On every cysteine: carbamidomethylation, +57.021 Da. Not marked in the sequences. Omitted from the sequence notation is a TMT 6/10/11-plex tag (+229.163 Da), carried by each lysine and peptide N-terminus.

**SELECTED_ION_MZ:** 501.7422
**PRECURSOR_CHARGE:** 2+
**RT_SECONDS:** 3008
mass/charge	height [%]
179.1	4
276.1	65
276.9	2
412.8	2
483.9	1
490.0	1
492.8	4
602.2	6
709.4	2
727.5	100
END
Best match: DPDGLPC
Certainty: 0.65
Other candidates: none of these (confidence 0.35)
Measured neutral mass: 1001.470 Da
Explained peaks: y1 at 179.1 | y2 at 276.1 | precursor-18(2+) at 492.8 | b5-18 at 709.4 | b5 at 727.5

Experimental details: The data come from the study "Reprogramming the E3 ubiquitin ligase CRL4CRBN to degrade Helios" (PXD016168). Species of origin: Homo sapiens. Sample details: run type: fraction series; strain: Jurkat; material: cells; health: T-cell acute lymphoblastic leukemia cell line; time: 4 hours; tmt channels: vehicle (DMSO) x3, ALV1 1 µM, ALV2 1 µM; fraction: 21. The proteins were cleaved with trypsin. The spectra come from Orbitrap Fusion Lumos, and fragmentation was by CID. Low-resolution MS/MS; allow 0.5 m/z on fragment masses.